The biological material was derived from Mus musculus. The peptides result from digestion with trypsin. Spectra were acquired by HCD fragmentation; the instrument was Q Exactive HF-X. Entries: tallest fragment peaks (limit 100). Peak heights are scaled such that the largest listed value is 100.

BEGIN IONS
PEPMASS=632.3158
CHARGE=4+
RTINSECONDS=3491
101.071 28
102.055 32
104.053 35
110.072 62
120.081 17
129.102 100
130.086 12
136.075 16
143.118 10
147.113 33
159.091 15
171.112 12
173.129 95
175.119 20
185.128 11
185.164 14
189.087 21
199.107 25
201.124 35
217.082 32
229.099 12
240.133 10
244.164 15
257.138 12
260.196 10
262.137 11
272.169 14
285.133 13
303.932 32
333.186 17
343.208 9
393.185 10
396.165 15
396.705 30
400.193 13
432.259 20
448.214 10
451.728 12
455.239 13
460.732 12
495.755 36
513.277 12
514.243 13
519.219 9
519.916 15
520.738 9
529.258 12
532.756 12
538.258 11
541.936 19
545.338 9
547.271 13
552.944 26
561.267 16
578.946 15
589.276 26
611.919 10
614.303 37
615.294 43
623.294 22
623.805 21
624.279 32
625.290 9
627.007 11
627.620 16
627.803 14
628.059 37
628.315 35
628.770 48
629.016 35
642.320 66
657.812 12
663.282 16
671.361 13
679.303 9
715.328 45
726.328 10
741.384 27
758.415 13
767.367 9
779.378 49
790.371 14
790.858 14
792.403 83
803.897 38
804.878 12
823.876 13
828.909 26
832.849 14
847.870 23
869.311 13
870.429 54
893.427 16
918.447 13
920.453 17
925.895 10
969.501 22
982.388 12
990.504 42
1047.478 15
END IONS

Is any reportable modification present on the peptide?
Yes, modified as follows: carbamidomethylation on C15.

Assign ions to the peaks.
imm(Q) at 101.071 | imm(E) at 102.055 | imm(H) at 110.072 | y1 at 175.119 | b4++ at 257.138 | y7++ at 396.705 | b3 at 400.193 | y4 at 432.259 | y8-H2O++ at 451.728 | y8++ at 460.732 | b4 at 513.277 | y13+++ at 519.916 | y9++ at 529.258 | y5 at 545.338 | y14+++ at 552.944 | b14+++ at 578.946 | b5-NH3 at 625.290 | parent-H2O++++ at 627.803 | parent-NH3++++ at 628.059 | parent-NH3++++ M+1 at 628.315 | b5 at 642.320 | y11++ at 657.812 | y12++ at 715.328 | b6 at 741.384 | y13++ at 779.378 | y7 at 792.403 | b13++ at 803.897 | y14++ at 828.909 | b7 at 870.429 | y15++ at 893.427 | y8 at 920.453 | b8 at 969.501

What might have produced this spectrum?
RQDLEVEVKDEQHQC[Carbamidomethyl]SLGSLR - 0.99

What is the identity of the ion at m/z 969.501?
m/z 969.501 is identified as b8, representing the first 8 residues (RQDLEVEV), charge 1+.

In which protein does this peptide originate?
Extended synaptotagmin-2 (Esyt2, Q3TZZ7), residues 521 to 541.

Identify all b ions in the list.
b3, b4, b5, b6, b7, b8, b13 and b14.

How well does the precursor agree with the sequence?
Calculated m/z 632.3146 implies an error of +1.9 ppm.